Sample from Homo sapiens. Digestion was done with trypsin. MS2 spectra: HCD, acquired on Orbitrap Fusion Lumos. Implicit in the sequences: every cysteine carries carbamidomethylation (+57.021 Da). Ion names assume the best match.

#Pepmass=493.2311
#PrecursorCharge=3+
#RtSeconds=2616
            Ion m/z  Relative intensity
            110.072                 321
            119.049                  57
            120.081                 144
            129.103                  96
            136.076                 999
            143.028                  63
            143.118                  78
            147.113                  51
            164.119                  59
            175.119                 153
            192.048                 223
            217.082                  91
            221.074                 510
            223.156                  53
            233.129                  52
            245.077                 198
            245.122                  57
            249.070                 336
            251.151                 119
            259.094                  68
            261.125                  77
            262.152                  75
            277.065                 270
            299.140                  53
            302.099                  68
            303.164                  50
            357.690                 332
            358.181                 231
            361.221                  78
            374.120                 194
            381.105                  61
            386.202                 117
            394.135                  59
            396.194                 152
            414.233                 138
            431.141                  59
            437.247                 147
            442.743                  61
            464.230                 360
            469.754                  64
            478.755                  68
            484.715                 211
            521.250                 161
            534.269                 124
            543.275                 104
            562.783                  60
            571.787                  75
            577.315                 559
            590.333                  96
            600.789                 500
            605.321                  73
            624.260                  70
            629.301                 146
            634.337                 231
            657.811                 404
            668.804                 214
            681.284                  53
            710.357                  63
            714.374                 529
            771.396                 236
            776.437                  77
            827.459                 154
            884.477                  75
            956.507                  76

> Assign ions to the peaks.
y1 (175.119), y2 (262.152), y3 (361.221), y4 (521.250), y5 (634.337), y6 (771.396), y6^2+ (386.202), y7 (884.477), y7^2+ (442.743), y9^2+ (571.787), y10^2+ (629.301), y11^2+ (657.811), y2-NH3 (245.122), y9-H2O^2+ (562.783), internal-GDE (302.099), internal-DEE (374.120), internal-GDEE (431.141), immonium H (110.072), immonium Y (136.076)

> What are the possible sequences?
YGDEELHLCVSR - 99%

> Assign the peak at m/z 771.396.
The ion at m/z 771.396 is y6, corresponding to the last 6 residues (HLCVSR), charge 1+.

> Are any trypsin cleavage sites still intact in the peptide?
Missed sites: 0.

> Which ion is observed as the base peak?
m/z 136.076 is assigned as immonium Y, that is, the immonium ion of tyrosine.

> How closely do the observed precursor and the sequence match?
A theoretical m/z of 493.2295 puts the error at +3.2 ppm.